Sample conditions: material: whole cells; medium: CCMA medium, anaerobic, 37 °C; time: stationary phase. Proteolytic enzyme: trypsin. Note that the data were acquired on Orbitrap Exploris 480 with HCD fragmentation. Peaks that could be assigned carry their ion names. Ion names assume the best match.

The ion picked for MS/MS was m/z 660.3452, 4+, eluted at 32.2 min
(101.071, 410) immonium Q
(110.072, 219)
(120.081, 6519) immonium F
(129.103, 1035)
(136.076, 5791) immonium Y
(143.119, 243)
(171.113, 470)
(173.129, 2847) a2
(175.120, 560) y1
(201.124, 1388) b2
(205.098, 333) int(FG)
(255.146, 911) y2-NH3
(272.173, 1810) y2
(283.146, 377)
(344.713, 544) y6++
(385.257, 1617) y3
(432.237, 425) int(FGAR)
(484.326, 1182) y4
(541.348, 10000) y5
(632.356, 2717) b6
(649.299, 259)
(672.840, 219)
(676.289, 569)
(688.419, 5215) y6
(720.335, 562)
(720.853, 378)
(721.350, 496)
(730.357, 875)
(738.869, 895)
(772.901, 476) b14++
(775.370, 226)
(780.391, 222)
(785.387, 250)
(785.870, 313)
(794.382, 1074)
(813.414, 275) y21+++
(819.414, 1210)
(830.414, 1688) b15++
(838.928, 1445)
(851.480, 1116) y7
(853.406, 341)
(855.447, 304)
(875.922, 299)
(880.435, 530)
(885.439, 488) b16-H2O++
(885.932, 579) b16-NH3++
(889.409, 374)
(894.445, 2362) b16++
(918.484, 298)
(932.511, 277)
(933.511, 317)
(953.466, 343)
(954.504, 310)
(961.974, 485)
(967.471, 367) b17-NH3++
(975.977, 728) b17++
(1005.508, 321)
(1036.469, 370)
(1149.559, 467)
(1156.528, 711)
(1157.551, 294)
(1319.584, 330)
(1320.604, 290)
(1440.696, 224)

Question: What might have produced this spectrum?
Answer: SLFGARPPKGQEFEDQYFGVIPR
Confidence in the match: 99%
Competing matches: -

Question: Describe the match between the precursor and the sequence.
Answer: The deviation from the calculated m/z of 660.3408 is +6.7 ppm.

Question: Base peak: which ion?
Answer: m/z 541.348 is assigned as y5, that is, the last 5 residues (GVIPR), charge 1+.

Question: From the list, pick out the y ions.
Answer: y1, y2, y3, y4, y5, y6, y7 and y21.

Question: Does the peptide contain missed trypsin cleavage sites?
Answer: Uncut after K9; total 1.